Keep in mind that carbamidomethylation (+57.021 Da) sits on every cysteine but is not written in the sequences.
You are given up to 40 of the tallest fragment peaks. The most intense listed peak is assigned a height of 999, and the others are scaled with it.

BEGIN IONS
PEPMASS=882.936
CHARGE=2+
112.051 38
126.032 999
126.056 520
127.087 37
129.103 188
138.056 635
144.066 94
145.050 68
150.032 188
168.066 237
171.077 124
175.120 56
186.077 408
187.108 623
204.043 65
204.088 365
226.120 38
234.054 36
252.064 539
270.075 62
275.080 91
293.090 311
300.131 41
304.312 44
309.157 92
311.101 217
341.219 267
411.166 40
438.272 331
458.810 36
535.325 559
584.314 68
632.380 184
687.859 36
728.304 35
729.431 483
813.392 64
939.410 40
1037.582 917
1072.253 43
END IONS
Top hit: GGGQGDQQPPNPPPPPPK [90%]
Modifications: none
Chemical formula: C77H117N23O25
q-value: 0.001
Measured neutral mass: 1763.857 Da
Residues the ladder does not order: G1-Q4, G5-Q8, P9-N11, P16-K18
Ions assigned:
1037.582: y10
535.325: y5
729.431: y7
438.272: y4
341.219: y3
129.103: y1-H2O
632.380: y6
309.157: internal PPN
300.131: b4
728.304: b8

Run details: The biological source of the sample is Exaiptasia diaphana. The enzyme used for digestion was trypsin. Fragment peaks have been charge-reduced to 1+ wherever their charge could be determined.